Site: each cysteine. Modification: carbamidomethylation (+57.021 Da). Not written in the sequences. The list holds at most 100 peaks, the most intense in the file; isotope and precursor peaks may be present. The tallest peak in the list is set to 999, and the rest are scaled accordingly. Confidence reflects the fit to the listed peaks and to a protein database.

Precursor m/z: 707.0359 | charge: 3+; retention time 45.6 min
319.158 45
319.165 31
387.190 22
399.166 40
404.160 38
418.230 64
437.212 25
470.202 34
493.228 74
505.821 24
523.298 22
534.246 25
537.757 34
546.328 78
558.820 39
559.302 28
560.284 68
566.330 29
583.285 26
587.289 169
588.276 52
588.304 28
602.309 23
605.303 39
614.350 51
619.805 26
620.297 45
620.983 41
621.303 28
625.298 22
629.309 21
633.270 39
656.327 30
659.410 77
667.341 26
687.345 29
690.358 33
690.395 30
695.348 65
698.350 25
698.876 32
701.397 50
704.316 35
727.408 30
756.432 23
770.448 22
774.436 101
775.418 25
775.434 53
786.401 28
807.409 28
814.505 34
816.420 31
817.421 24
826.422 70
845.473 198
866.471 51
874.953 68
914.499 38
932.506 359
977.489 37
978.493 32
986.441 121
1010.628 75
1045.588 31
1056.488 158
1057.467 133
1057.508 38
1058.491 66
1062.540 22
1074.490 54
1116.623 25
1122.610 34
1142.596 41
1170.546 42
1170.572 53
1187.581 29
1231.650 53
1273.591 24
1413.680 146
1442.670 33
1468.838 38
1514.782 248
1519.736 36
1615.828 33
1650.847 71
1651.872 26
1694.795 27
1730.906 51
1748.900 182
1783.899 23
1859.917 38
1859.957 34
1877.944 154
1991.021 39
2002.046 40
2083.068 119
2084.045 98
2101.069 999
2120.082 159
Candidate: QLEPHPWDALSADLKVGDK
Match confidence: secure, 99%
Other possibilities: none
Modified residues: none | Molecular formula: C95H147N25O30 | Monoisotopic mass: 2118.0746 Da | Error: +5.3 ppm | Bonds covered: 15 of 18 | Precursor neutral mass: 2118.086 Da | Residues whose order the peaks leave open: P6-W7, G17-K19
Ions assigned: 319.165 = y3 | 418.230 = y4 | 546.328 = y5 | 659.410 = y6 | 774.436 = y7 | 845.473 = y8 | 932.506 = y9 | 1045.588 = y10 | 523.298 = y10 2+ | 1116.623 = y11 | 558.820 = y11 2+ | 1231.650 = y12 | 1514.782 = y14 | 826.422 = y15 2+ | 1748.900 = y16 | 874.953 = y16 2+ | 1877.944 = y17 | 1991.021 = y18 | 605.303 = b5 | 1074.490 = b9 | 537.757 = b9 2+ | 1187.581 = b10 | 756.432 = y7-H2O | 914.499 = y9-H2O | 1730.906 = y16-H2O | 1859.917 = y17-H2O | 587.289 = b5-H2O | 588.276 = b5-NH3 | 986.441 = b8-NH3 | 493.228 = b8-H2O 2+ | 1056.488 = b9-H2O | 1057.467 = b9-NH3 | 1170.546 = b10-NH3 | 1442.670 = b13-H2O | 1783.899 = b16-NH3 | 387.190 = internal DALS | 399.166 = internal PWD | 470.202 = internal PWDA | 583.285 = internal PWDAL | 704.316 = internal PHPWDA | 775.434 = y7 isotope

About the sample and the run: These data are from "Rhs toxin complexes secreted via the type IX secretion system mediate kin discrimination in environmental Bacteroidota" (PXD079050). Source organism: Chryseobacterium nematophagum. Recorded for this sample: material: culture supernatant (secreted proteins); genotype: wild type; time: overnight culture; extract: TCA precipitation. Digestion of the proteins employed trypsin. Mass spectrometer: timsTOF HT.